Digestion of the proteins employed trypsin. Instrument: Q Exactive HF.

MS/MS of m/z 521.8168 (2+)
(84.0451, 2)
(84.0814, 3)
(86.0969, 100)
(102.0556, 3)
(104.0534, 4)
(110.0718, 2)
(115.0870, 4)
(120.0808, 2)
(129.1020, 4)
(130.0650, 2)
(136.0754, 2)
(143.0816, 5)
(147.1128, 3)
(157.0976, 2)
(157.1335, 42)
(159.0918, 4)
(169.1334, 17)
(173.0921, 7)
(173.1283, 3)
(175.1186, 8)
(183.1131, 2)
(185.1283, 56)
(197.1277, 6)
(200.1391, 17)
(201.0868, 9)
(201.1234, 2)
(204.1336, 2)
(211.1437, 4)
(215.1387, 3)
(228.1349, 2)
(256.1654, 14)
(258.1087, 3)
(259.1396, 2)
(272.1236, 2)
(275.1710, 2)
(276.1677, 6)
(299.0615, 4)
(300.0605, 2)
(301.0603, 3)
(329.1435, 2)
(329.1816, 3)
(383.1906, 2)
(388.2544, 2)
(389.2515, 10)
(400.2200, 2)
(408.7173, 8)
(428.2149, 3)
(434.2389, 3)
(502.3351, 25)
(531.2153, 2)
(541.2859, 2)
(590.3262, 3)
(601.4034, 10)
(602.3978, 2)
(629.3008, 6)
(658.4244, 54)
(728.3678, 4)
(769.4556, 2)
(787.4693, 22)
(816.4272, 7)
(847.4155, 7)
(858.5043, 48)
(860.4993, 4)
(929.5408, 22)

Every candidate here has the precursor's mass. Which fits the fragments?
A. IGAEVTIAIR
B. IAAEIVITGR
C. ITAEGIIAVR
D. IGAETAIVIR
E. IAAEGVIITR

Option E: IAAEGVIITR.

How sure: 99%
Ion assignments: 84.0451 -> imm E-H2O, 86.0969 -> imm L/I, 102.0556 -> imm E, 115.0870 -> AA-CO internal, 129.1020 -> GV-CO internal, 143.0816 -> AA internal, 157.0976 -> GV internal, 157.1335 -> a2, 173.0921 -> AE-CO internal, 175.1186 -> y1, 185.1283 -> b2, 197.1277 -> IT-H2O internal, 201.0868 -> AE internal, 215.1387 -> IT internal, 256.1654 -> b3, 258.1087 -> AEG internal, 259.1396 -> y2-NH3, 272.1236 -> AAE internal, 276.1677 -> y2, 329.1435 -> AAEG internal, 389.2515 -> y3, 502.3351 -> y4, 601.4034 -> y5, 658.4244 -> y6, 769.4556 -> y7-H2O, 787.4693 -> y7, 858.5043 -> y8, 929.5408 -> y9